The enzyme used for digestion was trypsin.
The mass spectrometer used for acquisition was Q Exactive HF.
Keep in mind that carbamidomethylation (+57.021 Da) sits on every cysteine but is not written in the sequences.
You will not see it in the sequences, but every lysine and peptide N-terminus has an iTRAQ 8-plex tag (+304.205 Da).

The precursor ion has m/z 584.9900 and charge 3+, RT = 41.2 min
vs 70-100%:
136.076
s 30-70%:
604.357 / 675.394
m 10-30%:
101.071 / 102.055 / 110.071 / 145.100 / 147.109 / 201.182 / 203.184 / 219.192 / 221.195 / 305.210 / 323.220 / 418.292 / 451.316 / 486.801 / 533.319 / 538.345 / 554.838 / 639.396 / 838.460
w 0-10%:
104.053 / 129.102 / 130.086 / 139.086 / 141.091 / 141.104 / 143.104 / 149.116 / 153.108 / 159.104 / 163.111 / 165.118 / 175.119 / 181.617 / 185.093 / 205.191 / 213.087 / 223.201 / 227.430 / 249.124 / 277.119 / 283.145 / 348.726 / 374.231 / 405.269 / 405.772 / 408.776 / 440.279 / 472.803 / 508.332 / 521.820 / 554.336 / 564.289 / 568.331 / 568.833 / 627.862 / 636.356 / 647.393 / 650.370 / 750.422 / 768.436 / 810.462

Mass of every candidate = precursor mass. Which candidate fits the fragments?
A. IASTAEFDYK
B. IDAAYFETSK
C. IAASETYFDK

Answer: B (IDAAYFETSK). Matched b and y ions: 2 for A, 9 for B and 3 for C.

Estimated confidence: 99%
What each peak is:
- y1, 451.316
- y2, 538.345
- y3, 639.396
- y4, 768.436
- b1, 418.292
- b2, 533.319
- b3, 604.357
- b4, 675.394
- b5, 838.460
- y4-H2O, 750.422
- a5, 810.462
- internal FE-CO, 249.124
- internal FE, 277.119
- immonium E, 102.055
- immonium Y, 136.076
- whole tag, 305.210